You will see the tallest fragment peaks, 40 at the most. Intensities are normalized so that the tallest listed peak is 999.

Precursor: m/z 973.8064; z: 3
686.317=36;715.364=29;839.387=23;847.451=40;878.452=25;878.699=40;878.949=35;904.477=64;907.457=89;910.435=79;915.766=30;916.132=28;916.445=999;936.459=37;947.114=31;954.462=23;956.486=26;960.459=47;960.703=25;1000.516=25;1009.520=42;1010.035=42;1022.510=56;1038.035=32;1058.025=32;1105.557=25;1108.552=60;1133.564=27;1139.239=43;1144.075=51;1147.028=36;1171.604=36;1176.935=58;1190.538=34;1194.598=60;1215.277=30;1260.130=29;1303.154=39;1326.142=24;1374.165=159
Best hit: TAPDFTATAVMGDNSFNDKFTLSEVLK
Confidence: high, 90%
PTMs: none
Error: -1.2 ppm
Explained intensity: 60%
Backbone bonds with an ion: 8 of 26
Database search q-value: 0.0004
Identified fragments: 878.949 y15^2+, 907.457 y16^2+ +G, 1022.510 y18^2+ +VM, 1058.025 y19^2+ +A, 1108.552 y20^2+ +T, 1144.075 y21^2+ +A, 1194.598 y22^2+ +T, 1374.165 y25^2+ +PDF, 916.445 y25^3+, 686.317 b7-H2O

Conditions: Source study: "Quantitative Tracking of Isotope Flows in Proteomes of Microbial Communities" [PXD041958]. Sample conditions: organism: acid mine drainage microbial community; material: biofilm; time: time point 0; setting: laboratory bioreactor, 40 °C, aerobic. Proteolytic enzyme: trypsin. Acquisition details: instrument LTQ Orbitrap Velos, fragmentation CID.